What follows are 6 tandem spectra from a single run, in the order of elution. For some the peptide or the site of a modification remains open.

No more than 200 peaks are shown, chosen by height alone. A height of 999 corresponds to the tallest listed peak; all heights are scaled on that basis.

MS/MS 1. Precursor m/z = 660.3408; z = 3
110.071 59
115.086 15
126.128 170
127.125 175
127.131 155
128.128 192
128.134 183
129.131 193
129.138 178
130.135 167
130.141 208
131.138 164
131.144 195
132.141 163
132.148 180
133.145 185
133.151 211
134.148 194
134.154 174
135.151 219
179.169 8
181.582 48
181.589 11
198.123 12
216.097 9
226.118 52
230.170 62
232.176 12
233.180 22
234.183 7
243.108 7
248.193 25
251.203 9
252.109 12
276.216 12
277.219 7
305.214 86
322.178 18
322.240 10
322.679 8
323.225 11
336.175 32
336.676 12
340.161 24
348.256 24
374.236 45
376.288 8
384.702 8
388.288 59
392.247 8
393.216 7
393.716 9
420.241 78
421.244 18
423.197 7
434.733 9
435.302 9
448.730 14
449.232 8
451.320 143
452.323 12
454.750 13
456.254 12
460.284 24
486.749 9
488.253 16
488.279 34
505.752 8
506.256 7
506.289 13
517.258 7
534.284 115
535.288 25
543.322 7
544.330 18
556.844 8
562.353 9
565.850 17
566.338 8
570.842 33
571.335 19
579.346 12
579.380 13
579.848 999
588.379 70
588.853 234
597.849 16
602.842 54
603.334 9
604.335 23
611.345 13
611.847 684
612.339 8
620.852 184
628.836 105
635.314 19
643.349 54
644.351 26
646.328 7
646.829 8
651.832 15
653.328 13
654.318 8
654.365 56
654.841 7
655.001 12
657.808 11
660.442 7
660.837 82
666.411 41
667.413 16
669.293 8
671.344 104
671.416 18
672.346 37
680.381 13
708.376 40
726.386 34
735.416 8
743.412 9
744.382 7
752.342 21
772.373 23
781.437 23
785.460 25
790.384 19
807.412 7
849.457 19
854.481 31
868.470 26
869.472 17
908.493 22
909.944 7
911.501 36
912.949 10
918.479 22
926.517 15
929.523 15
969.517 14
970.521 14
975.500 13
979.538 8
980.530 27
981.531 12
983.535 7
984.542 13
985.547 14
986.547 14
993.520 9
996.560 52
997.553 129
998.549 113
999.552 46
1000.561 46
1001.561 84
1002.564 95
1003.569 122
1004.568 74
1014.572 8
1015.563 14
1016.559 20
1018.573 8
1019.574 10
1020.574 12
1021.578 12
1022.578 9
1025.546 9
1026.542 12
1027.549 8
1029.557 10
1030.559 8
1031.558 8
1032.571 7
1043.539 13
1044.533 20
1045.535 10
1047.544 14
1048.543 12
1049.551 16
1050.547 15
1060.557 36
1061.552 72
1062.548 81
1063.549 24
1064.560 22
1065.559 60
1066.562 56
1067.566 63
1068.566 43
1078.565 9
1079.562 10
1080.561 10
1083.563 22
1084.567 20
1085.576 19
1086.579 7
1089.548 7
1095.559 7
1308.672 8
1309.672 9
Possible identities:
#1 [+304.2071]-N[+0.9840]NHPQNTSDSQK[+304.2071] [probable]
Matched peaks:
- 135.151: reporter ion
- 133.151: reporter ion
- 130.141: reporter ion
- 131.144: reporter ion
- 134.148: reporter ion
- 129.131: reporter ion
- 128.128: reporter ion
- 133.145: reporter ion
- 128.134: reporter ion
- 132.148: reporter ion
- 129.138: reporter ion
- 127.125: reporter ion
- 134.154: reporter ion
- 126.128: reporter ion
- 130.135: reporter ion
- 131.138: reporter ion
- 132.141: reporter ion
- 127.131: reporter ion
- 451.320: y1
- 534.284: b2
- 671.344: b3
- 305.214: tag ion
- 420.241: b1
- 1067.566: y7-H2O 13C2
- 1065.559: y7-H2O
- 110.071: Imm-H
- 1066.562: y7-H2O 13C
- 643.349: a3
- 1068.566: y7-H2O 13C3
- 666.411: y3
- 672.346: b3 13C
- 336.175: b3++
- 644.351: a3 13C
- 868.470: y5
- 535.288: b2 13C
- 781.437: y4
- 1083.563: y7
- 1084.567: y7 13C
- 1085.576: y7 13C2
- 421.244: b1 13C
- 869.472: y5 13C
- 667.413: y3 13C
- 970.521: y6 13C
- 448.730: b5++
- 969.517: y6
- 506.289: a2
- 579.380: y2
- 653.328: b3-H2O
- 452.323: y1 13C
- 336.676: b3++ 13C
- 562.353: y2-NH3
- 1309.672: y9 13C
- 654.318: b3-NH3
- 449.232: b5++ 13C
- 392.247: a1
- 505.752: b6++
- 384.702: b4++
- 1308.672: y9
- 646.829: y9-NH3++ 13C
- 506.256: b6++ 13C
- 654.841: y9++
- 517.258: b2-NH3
- 646.328: y9-NH3++
- 1086.579: y7 13C3

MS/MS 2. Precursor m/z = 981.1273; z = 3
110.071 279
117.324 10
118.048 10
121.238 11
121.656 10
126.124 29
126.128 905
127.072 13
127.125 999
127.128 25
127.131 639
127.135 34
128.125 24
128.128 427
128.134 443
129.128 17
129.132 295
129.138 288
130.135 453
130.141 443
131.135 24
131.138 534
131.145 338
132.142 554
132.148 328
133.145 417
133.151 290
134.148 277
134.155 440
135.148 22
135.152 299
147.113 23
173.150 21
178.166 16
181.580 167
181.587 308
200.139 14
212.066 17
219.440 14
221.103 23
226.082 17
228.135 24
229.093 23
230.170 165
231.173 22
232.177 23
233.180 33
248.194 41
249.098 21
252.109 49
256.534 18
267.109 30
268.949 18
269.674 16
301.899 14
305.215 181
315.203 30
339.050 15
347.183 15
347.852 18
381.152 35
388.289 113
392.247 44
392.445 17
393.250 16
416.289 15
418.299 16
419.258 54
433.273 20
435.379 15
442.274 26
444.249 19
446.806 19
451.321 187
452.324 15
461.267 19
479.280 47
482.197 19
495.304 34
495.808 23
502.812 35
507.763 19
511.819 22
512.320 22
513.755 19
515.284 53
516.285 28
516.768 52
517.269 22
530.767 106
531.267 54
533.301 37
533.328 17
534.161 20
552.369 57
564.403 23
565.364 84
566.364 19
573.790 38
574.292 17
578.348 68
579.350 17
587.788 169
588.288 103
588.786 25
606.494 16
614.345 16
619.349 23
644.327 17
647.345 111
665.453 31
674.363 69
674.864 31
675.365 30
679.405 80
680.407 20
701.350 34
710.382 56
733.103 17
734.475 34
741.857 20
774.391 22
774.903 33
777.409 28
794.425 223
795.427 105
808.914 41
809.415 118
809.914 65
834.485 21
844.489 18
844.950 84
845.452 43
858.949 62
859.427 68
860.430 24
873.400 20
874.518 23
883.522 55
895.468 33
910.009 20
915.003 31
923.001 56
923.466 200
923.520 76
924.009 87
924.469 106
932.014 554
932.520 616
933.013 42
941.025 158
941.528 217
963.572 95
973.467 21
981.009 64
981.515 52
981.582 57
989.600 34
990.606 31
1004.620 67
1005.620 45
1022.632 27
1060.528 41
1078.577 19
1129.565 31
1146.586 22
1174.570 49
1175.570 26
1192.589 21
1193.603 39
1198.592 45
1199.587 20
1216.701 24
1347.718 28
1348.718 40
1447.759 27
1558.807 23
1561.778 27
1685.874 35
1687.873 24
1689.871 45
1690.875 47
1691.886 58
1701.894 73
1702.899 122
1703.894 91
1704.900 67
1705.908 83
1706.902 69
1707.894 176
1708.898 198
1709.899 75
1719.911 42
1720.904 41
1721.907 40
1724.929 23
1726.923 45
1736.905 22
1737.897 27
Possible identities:
#1 [+304.2071]-SSVTDEHNINQC[+57.0215]NNNDDNNK[+304.2071] isolated at M+1 [probable]
Matched peaks:
- 127.125: reporter ion
- 126.128: reporter ion
- 127.131: reporter ion
- 132.142: reporter ion
- 131.138: reporter ion
- 130.135: reporter ion
- 130.141: reporter ion
- 128.134: reporter ion
- 134.155: reporter ion
- 128.128: reporter ion
- 133.145: reporter ion
- 131.145: reporter ion
- 132.148: reporter ion
- 135.152: reporter ion
- 129.132: reporter ion
- 133.151: reporter ion
- 129.138: reporter ion
- 110.071: Imm-H
- 134.148: reporter ion
- 794.425: b5
- 923.466: b6
- 451.321: y1
- 305.215: tag ion
- 587.788: b8++
- 924.469: b6 13C
- 530.767: b7++
- 795.427: b5 13C
- 588.288: b8++ 13C
- 565.364: y2
- 578.348: b3
- 531.267: b7++ 13C
- 1174.570: b8
- 479.280: b2
- 392.247: b1
- 1060.528: b7
- 381.152: internal-EHN
- 701.350: b10++
- 127.135: reporter ion
- 895.468: a6
- 126.124: reporter ion
- 777.409: y4-NH3
- 1175.570: b8 13C
- 588.786: b8++ 13C2
- 127.128: reporter ion
- 128.125: reporter ion
- 131.135: reporter ion
- 135.148: reporter ion
- 566.364: y2 13C
- 461.267: b2-H2O
- 129.128: reporter ion
- 579.350: b3 13C
- 644.327: b9++
- 393.250: b1 13C
- 452.324: y1 13C

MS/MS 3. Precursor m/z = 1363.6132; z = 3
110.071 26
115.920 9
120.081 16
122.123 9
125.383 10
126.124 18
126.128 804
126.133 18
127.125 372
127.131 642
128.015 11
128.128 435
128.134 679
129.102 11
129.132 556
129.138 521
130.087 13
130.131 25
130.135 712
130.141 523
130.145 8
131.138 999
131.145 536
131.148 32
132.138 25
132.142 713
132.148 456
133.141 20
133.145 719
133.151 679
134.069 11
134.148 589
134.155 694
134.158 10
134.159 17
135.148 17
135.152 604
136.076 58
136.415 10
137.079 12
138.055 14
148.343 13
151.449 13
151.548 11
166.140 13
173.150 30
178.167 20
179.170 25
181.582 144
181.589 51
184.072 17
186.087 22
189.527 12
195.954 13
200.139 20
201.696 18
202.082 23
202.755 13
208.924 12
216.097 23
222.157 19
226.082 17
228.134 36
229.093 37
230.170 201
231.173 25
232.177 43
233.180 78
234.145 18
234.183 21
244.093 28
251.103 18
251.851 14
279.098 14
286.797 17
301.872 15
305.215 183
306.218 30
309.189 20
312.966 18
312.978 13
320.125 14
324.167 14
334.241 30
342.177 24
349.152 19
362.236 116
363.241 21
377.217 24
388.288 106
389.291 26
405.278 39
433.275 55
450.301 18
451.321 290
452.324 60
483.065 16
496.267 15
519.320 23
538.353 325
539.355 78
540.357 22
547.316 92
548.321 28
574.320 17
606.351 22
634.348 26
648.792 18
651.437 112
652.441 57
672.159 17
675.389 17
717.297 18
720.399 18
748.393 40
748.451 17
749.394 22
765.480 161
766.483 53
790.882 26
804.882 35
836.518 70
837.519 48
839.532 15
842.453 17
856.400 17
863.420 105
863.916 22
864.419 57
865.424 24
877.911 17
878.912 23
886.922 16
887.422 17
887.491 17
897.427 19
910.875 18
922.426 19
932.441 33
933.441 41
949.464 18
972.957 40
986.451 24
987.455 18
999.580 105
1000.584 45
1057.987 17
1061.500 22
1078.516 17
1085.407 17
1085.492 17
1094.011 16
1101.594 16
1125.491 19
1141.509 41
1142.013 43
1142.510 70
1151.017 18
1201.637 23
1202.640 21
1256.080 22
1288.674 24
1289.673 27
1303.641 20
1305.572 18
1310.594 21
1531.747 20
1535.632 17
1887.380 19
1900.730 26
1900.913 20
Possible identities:
#1 [+304.2071]-GANSNDSQRNYNFS[+79.9663]EM[+15.9949]NNINESSDYANLSK[+304.2071] isolated at M+1 [uncertain]
#2 [+304.2071]-GANSNDSQRNYNFSEM[+15.9949]NNINES[+79.9663]SDYANLSK[+304.2071] isolated at M+1 [outside chance]
#3 [+304.2071]-GANSNDS[+79.9663]QRNYNFSEM[+15.9949]NNINESSDYANLSK[+304.2071] isolated at M+1 [outside chance]
#4 [+304.2071]-GANSNDSQRNY[+79.9663]NFSEM[+15.9949]NNINESSDYANLSK[+304.2071] isolated at M+1 [outside chance]
The doubt is over which residue is modified.
Matched peaks (first sequence):
- 131.138: reporter ion
- 126.128: reporter ion
- 133.145: reporter ion
- 132.142: reporter ion
- 130.135: reporter ion
- 134.155: reporter ion
- 128.134: reporter ion
- 133.151: reporter ion
- 127.131: reporter ion
- 135.152: reporter ion
- 134.148: reporter ion
- 129.132: reporter ion
- 131.145: reporter ion
- 130.141: reporter ion
- 129.138: reporter ion
- 132.148: reporter ion
- 128.128: reporter ion
- 127.125: reporter ion
- 538.353: y2
- 451.321: y1
- 305.215: tag ion
- 765.480: y4
- 362.236: b1
- 651.437: y3
- 999.580: y6
- 863.420: b6
- 547.316: b3
- 539.355: y2 13C
- 836.518: y5
- 452.324: y1 13C
- 136.076: Imm-Y
- 864.419: b6 13C
- 652.441: y3 13C
- 433.275: b2
- 766.483: y4 13C
- 837.519: y5 13C
- 1000.584: y6 13C
- 933.441: b7-H2O 13C
- 748.393: b5
- 405.278: a2
- 229.093: internal-NN
- 228.134: internal-NI
- 932.441: b7-H2O
- 131.148: reporter ion
- 334.241: a1
- 306.218: tag ion 13C
- 244.093: internal-NE
- 548.321: b3 13C
- 1289.673: y9 13C
- 634.348: b4
- 130.131: reporter ion
- 132.138: reporter ion
- 342.177: internal-NNI
- 1288.674: y9
- 865.424: b6 13C2
- 1201.637: y8
- 519.320: a3
- 216.097: internal-SQ
- 202.082: internal-NS
- 186.087: internal-AN
- 540.357: y2 13C2
- 606.351: a4
- 749.394: b5 13C
- 1202.640: y8 13C
- 363.241: b1 13C
- 1531.747: y11
- 133.141: reporter ion
- 200.139: internal-NI-CO
- 349.152: internal-YAN
- 251.103: internal-DY-CO
- 720.399: a5
- 126.124: reporter ion
- 126.133: reporter ion
- 887.422: b13++ 13C
- 1078.516: b8
- 877.911: b13-H2O++
- 226.082: internal-NE-H2O
- 184.072: internal-NS-H2O
- 134.159: reporter ion
- 135.148: reporter ion
- 748.451: y4-NH3
- 886.922: b13++
- 120.081: Imm-F
- 279.098: internal-DY
- 137.079: Imm-Y 13C
- 134.158: reporter ion
- 130.145: reporter ion

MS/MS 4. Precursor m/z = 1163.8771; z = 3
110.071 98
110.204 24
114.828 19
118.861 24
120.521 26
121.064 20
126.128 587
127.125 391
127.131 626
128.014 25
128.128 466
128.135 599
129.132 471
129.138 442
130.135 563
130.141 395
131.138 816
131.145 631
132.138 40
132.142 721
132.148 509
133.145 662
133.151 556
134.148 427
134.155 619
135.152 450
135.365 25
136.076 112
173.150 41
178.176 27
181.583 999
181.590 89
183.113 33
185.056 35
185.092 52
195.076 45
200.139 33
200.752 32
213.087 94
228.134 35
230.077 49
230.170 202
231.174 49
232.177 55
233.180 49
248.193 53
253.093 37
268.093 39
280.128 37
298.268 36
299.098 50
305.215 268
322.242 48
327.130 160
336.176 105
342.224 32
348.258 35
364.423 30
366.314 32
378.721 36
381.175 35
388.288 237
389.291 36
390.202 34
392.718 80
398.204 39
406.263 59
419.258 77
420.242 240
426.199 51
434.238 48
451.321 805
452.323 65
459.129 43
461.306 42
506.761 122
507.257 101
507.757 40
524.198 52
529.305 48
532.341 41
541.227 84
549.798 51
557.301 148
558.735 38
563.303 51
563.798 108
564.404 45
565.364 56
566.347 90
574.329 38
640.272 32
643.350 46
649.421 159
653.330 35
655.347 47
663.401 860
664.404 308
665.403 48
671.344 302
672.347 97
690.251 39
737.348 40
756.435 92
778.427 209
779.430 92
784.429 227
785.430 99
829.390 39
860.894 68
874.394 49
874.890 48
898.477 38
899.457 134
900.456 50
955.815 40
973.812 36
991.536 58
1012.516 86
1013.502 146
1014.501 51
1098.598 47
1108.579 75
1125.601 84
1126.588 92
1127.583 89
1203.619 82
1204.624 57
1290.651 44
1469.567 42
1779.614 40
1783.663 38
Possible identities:
#1 [+304.2071]-DHNINNIY[+79.9663]DSN[+0.9840]C[+57.0215]LLTNPDNVDPDK[+304.2071] [outside chance]
#2 [+304.2071]-DHNINNIYDS[+79.9663]NC[+57.0215]LLTNPDNVDPDK[+304.2071] isolated at M+1 [outside chance]
#3 [+304.2071]-DHNINNIY[+79.9663]DSNC[+57.0215]LLTNPDNVDPDK[+304.2071] isolated at M+1 [outside chance]
#4 [+304.2071]-DHNINNIYDSNC[+57.0215]LLT[+79.9663]NPDNVDPDK[+304.2071] isolated at M+1 [outside chance]
Matched peaks (first sequence):
- 663.401: y3
- 131.138: reporter ion
- 451.321: y1
- 132.142: reporter ion
- 133.145: reporter ion
- 131.145: reporter ion
- 127.131: reporter ion
- 134.155: reporter ion
- 128.135: reporter ion
- 126.128: reporter ion
- 130.135: reporter ion
- 133.151: reporter ion
- 132.148: reporter ion
- 129.132: reporter ion
- 128.128: reporter ion
- 135.152: reporter ion
- 129.138: reporter ion
- 134.148: reporter ion
- 130.141: reporter ion
- 127.125: reporter ion
- 664.404: y3 13C
- 671.344: b3
- 305.215: tag ion
- 420.242: b1
- 784.429: b4
- 778.427: y4
- 327.130: internal-NPD
- 557.301: b2
- 506.761: b6++
- 136.076: Imm-Y
- 336.176: b3++
- 785.430: b4 13C
- 110.071: Imm-H
- 672.347: b3 13C
- 213.087: internal-PD
- 756.435: a4
- 779.430: y4 13C
- 566.347: y2
- 1012.516: b6
- 1125.601: b7
- 541.227: internal-PDNVD
- 1203.619: y8
- 392.718: b4++
- 1108.579: b7-NH3
- 452.323: y1 13C
- 991.536: y6
- 1204.624: y8 13C
- 185.092: internal-PD-CO
- 563.303: b7++
- 426.199: internal-PDNV
- 230.077: internal-DN
- 529.305: a2
- 665.403: y3 13C2
- 643.350: a3
- 132.138: reporter ion
- 898.477: b5
- 653.330: b3-H2O
- 228.134: internal-NI
- 200.139: internal-NI-CO

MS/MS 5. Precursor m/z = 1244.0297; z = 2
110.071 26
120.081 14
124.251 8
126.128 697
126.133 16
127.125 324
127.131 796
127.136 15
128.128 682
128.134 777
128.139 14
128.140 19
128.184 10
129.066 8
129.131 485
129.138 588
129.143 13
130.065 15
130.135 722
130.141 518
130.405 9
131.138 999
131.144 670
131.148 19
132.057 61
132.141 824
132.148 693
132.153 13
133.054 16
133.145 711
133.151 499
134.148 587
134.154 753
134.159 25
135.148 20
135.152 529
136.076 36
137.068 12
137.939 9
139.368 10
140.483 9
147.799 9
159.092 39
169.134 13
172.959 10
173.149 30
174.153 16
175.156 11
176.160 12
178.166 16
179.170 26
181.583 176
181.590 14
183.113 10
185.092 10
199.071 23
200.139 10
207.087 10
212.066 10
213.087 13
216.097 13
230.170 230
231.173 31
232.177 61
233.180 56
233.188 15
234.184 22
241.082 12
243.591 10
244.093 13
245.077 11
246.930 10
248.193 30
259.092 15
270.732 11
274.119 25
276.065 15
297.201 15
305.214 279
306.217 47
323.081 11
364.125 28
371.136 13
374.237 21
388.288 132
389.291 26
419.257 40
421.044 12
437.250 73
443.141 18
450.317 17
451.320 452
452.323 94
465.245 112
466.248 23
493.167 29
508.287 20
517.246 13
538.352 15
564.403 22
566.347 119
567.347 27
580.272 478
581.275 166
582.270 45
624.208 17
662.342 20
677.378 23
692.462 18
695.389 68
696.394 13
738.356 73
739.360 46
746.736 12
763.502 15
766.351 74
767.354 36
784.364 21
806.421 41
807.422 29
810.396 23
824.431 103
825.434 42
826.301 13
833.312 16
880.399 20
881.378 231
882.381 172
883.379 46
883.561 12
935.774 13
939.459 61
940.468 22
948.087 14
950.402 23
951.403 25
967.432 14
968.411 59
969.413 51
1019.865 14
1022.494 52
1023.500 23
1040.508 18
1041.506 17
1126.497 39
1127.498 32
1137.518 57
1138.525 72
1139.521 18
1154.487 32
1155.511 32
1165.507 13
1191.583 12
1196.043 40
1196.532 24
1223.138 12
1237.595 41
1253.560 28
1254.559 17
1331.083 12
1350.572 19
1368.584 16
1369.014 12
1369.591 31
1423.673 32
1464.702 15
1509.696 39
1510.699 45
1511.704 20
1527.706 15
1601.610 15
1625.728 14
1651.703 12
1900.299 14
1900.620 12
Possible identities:
#1 [+304.2071]-C[+57.0215]DWNSWVDT[+79.9663]DEEDK[+304.2071] [secure]
Matched peaks:
- 131.138: reporter ion
- 132.141: reporter ion
- 127.131: reporter ion
- 128.134: reporter ion
- 134.154: reporter ion
- 130.135: reporter ion
- 133.145: reporter ion
- 126.128: reporter ion
- 132.148: reporter ion
- 128.128: reporter ion
- 131.144: reporter ion
- 129.138: reporter ion
- 134.148: reporter ion
- 135.152: reporter ion
- 130.141: reporter ion
- 133.151: reporter ion
- 129.131: reporter ion
- 580.272: b2
- 451.320: y1
- 127.125: reporter ion
- 305.214: tag ion
- 581.275: b2 13C
- 566.347: y2
- 465.245: b1
- 824.431: y4
- 452.323: y1 13C
- 766.351: b3
- 738.356: a3
- 437.250: a1
- 1138.525: y7-H3PO4 13C
- 695.389: y3
- 939.459: y5
- 1137.518: y7-H3PO4
- 1022.494: y6-H3PO4
- 306.217: tag ion 13C
- 739.360: a3 13C
- 1510.699: y10-H3PO4 13C
- 825.434: y4 13C
- 806.421: y4-H2O
- 159.092: Imm-W
- 1509.696: y10-H3PO4
- 767.354: b3 13C
- 807.422: y4-H2O 13C
- 567.347: y2 13C
- 274.119: internal-SW
- 134.159: reporter ion
- 951.403: b5-NH3 13C
- 950.402: b5-NH3
- 677.378: y3-H2O
- 466.248: b1 13C
- 1023.500: y6-H3PO4 13C
- 940.468: y5 13C
- 880.399: b4
- 135.148: reporter ion
- 1511.704: y10-H3PO4 13C2
- 1350.572: b8-NH3
- 128.140: reporter ion
- 131.148: reporter ion
- 1139.521: y7-H3PO4 13C2
- 126.133: reporter ion
- 259.092: internal-EE
- 127.136: reporter ion
- 967.432: b5
- 128.139: reporter ion
- 696.394: y3 13C
- 129.143: reporter ion
- 132.153: reporter ion
- 241.082: internal-EE-H2O
- 245.077: internal-DE

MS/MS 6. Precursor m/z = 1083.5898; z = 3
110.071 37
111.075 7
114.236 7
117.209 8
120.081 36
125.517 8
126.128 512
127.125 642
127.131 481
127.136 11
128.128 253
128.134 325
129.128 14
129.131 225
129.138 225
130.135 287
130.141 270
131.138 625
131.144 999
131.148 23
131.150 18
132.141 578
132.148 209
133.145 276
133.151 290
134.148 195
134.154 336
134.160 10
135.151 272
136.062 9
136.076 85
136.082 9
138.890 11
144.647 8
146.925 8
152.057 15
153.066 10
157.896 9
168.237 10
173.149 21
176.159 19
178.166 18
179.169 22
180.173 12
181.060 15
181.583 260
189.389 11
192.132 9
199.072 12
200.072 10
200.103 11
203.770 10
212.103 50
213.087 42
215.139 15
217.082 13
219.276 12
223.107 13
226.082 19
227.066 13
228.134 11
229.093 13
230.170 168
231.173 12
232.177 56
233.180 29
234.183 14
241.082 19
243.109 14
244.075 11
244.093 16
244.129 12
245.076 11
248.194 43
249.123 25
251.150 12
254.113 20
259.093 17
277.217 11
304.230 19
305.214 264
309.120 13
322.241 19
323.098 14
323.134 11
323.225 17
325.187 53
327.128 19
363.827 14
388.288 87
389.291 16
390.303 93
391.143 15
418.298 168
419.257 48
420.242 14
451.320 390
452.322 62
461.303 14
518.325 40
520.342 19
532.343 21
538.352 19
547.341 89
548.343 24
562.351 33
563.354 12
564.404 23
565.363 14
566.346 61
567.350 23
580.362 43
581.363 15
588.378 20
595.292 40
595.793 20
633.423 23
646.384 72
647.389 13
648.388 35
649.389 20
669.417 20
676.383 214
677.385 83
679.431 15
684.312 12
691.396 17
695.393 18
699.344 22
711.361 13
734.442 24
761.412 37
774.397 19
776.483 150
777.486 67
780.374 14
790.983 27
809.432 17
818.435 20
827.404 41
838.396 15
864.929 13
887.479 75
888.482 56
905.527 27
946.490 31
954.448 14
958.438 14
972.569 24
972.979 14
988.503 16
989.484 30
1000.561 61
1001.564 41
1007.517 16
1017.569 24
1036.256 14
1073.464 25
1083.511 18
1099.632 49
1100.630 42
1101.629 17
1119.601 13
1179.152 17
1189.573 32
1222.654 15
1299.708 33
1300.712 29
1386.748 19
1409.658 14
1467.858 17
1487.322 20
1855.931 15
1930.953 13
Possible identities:
#1 [+304.2071]-IEEPNLVAESTT[+79.9663]IEK[+304.2071]EPIDK[+304.2071] isolated at M+1 [uncertain]
#2 [+304.2071]-IEEPNLVAEST[+79.9663]TIEK[+304.2071]EPIDK[+304.2071] isolated at M+1 [outside chance]
#3 [+304.2071]-IEEPNLVAES[+79.9663]TTIEK[+304.2071]EPIDK[+304.2071] isolated at M+1 [outside chance]
The doubt is over which residue is modified.
Matched peaks (first sequence):
- 131.144: reporter ion
- 127.125: reporter ion
- 131.138: reporter ion
- 132.141: reporter ion
- 126.128: reporter ion
- 127.131: reporter ion
- 451.320: y1
- 134.154: reporter ion
- 128.134: reporter ion
- 133.151: reporter ion
- 130.135: reporter ion
- 133.145: reporter ion
- 135.151: reporter ion
- 130.141: reporter ion
- 305.214: tag ion
- 128.128: reporter ion
- 129.131: reporter ion
- 129.138: reporter ion
- 676.383: b3
- 132.148: reporter ion
- 134.148: reporter ion
- 418.298: b1
- 776.483: y4
- 390.303: a1
- 547.341: b2
- 677.385: b3 13C
- 887.479: b5
- 777.486: y4 13C
- 452.322: y1 13C
- 566.346: y2
- 1000.561: b6
- 888.482: b5 13C
- 325.187: internal-PNL
- 1099.632: b7
- 1100.630: b7 13C
- 1001.564: b6 13C
- 648.388: a3
- 1299.708: b9
- 1300.712: b9 13C
- 905.527: y5
- 972.569: a6
- 548.343: b2 13C
- 131.148: reporter ion
- 567.350: y2 13C
- 669.417: y6++
- 649.389: a3 13C
- 1386.748: b10
- 131.150: reporter ion
- 1101.629: b7 13C2
- 691.396: internal-EK[+304.2071]E
- 679.431: y3
- 129.128: reporter ion
- 127.136: reporter ion
- 134.160: reporter ion

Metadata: Species: Plasmodium falciparum 3D7. The study examines how stimulation loop phosphorylation (T695) and cGMP binding regulate the Plasmodium falciparum cGMP-dependent protein kinase PKG during egress. Schizonts from a PKG-GFP control line and rapamycin-treated T695A and T695E mutant lines were synchronised with compound 2, released for 15 minutes, and profiled by TMTpro 18-plex phosphoproteomics. All conditions are mixed in each run. Saponin-lysed schizonts, urea extraction, LysC/trypsin digestion, TMTpro 18-plex labelling, SMOAC (TiO2 and Fe-NTA) phosphopeptide enrichment, high-pH reversed-phase fractionation; nanoLC on 50 cm EASY-Spray column, Orbitrap DDA with HCD MS2 and SPS MS3. Experimental condition: strain: 3D7; material: schizonts; treatment: compound 2 for 2 h then washout for 15 min; extract: phosphopeptides (SMOAC TiO2 and Fe-NTA), high pH reversed-phase fraction; tmt mix: PKG-GFP control, pkg T695A and pkg T695E lines (rapamycin treated), 3 biological x 2 technical replicates; fraction: 4. The proteins underwent trypsin digestion. Recorded with HCD fragmentation (instrument: Orbitrap Eclipse).